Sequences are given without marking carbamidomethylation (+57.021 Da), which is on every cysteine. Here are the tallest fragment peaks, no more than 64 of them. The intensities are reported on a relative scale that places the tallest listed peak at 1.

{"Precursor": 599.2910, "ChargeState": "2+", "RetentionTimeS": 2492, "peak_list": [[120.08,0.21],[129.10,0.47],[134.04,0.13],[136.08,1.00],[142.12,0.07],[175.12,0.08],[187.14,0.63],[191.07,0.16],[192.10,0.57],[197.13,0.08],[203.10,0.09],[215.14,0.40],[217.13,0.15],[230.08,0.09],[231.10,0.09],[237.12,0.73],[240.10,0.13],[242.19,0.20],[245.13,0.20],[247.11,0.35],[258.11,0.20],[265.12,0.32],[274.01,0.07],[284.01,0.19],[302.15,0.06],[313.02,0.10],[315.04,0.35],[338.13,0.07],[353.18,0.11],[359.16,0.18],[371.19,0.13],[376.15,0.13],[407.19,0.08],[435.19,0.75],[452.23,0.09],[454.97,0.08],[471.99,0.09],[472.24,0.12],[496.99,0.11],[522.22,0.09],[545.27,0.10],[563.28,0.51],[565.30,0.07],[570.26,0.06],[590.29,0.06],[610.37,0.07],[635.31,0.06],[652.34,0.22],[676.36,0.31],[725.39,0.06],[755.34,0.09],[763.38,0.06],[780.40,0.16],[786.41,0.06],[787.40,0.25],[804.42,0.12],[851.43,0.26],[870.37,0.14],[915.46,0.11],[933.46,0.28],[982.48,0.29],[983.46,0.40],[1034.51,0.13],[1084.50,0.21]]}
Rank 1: YTEQLKPFGD
How sure: 99%
Modifications: none
Formula: C55H80N12O18
Source protein: Glypican-4 (GPC4, O75487)
Residues the ladder does not order: none
Peak labels:
imm. F: 120.08
y1: 134.04
imm. Y: 136.08
y2: 191.07
internal TE-CO: 203.10
internal PF-CO: 217.13
internal TE: 231.10
a2: 237.12
internal EQ-H2O: 240.10
internal LK: 242.19
internal PF: 245.13
b2-H2O: 247.11
internal EQ: 258.11
b2: 265.12
internal PFG: 302.15
y3: 338.13
internal EQL-H2O: 353.18
internal TEQ: 359.16
internal EQL: 371.19
b3-H2O: 376.15
y4: 435.19
internal TEQL: 472.24
b4: 522.22
y5-H2O: 545.27
y5: 563.28
precursor-H2O^2: 590.29
b5: 635.31
y6: 676.36
y7-H2O: 786.41
y7-NH3: 787.40
y7: 804.42
y8-H2O: 915.46
y8: 933.46
y9: 1034.51

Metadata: organism=Homo sapiens. Fragmentation used: HCD.